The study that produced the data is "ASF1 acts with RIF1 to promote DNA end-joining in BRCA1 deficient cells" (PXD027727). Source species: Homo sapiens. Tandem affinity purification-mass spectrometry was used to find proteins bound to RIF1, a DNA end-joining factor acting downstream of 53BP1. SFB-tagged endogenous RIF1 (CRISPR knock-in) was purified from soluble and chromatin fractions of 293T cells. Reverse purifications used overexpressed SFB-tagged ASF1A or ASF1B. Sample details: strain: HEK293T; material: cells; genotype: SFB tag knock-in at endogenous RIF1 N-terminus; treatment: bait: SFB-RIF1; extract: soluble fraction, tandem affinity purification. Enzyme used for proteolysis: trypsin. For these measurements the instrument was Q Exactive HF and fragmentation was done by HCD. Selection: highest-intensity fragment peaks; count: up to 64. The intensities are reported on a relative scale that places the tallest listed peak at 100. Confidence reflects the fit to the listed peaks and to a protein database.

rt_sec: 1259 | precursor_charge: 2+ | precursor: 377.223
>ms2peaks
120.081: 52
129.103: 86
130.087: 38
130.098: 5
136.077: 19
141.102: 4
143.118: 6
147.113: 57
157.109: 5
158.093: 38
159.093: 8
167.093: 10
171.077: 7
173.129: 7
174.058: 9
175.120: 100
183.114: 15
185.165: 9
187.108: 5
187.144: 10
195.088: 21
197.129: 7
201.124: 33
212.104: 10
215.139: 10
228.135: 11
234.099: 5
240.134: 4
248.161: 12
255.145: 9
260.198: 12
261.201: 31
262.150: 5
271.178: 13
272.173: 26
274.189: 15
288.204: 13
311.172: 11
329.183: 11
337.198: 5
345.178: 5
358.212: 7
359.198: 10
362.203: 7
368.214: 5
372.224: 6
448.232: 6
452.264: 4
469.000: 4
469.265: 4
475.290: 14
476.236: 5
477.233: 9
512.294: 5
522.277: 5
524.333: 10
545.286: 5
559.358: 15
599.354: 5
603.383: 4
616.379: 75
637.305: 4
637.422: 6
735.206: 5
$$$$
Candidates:
1. HGGLTLR (95%)
Modified residues: none; Chemical formula: C32H56N12O9; Theoretical neutral mass: 752.4293 Da; Source protein: WD repeat-containing protein 18 (WDR18, Q9BV38); Protein positions: 354-360; Precursor neutral mass: 752.431 Da; Residues whose order the peaks leave open: G3-T5
Labelled peaks: 157.109: y1-H2O, 158.093: y1-NH3, 167.093: a2, 175.120: y1, 195.088: b2, 228.135: int(GGL), 234.099: b3-H2O, 271.178: y2-NH3, 288.204: y2, 329.183: int(GGLT), 368.214: precursor-H2O++, 372.224: y3-NH3, 448.232: b5-H2O, 559.358: y5, 599.354: y6-NH3, 616.379: y6